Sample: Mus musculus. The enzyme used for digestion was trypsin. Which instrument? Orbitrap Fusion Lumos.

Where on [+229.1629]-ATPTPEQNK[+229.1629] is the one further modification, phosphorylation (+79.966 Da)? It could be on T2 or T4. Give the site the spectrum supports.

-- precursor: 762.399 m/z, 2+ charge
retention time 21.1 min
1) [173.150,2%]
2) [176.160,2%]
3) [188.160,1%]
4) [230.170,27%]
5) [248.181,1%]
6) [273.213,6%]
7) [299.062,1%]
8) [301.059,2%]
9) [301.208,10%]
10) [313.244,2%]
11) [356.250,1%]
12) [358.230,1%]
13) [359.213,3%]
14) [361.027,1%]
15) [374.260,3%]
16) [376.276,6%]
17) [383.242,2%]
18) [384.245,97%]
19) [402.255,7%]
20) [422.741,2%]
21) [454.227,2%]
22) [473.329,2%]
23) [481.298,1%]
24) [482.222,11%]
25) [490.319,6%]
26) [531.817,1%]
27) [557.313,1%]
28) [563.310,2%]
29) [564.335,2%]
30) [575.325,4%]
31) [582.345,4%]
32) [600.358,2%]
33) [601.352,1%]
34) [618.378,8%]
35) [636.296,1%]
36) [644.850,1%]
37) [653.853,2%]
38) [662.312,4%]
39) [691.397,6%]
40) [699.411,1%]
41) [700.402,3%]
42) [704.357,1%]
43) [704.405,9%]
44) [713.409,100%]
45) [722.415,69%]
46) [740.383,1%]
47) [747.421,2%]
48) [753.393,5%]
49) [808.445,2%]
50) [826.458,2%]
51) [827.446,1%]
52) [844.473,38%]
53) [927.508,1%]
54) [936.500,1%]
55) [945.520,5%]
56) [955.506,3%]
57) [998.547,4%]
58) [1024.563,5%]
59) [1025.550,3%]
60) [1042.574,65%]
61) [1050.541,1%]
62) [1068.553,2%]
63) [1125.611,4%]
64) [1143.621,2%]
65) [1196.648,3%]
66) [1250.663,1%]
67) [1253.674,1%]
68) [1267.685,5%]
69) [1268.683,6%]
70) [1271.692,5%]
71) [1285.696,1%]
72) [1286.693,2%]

The position is T2, as in [+229.1629]-AT[+79.9663]PTPEQNK[+229.1629]. Judged by b2 at 482.222, y6 at 945.520 and y7 at 1042.574, the fit is to T2 and not to T4.

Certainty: 99%
Labelled peaks:
y1: 376.276
y2: 490.319
y3: 618.378
y4: 747.421
y5: 844.473
y5 2+: 422.741
y6: 945.520
y7: 1042.574
b1: 301.208
b2: 482.222
y3-NH3: 601.352
y5-H2O: 826.458
y5-NH3: 827.446
y6-H2O: 927.508
y7-H2O: 1024.563
y7-NH3: 1025.550
y8-H3PO4: 1125.611
y8-H3PO4 2+: 563.310
b2-H3PO4: 384.245
b3-H3PO4: 481.298
b4-H3PO4: 582.345
b4-H2O: 662.312
b6-H3PO4: 808.445
b7-H3PO4: 936.500
b8-H3PO4: 1050.541
a1: 273.213
a2: 454.227
prec-H3PO4 2+: 713.409
prec-H2O 2+: 753.393
whole tag: 230.170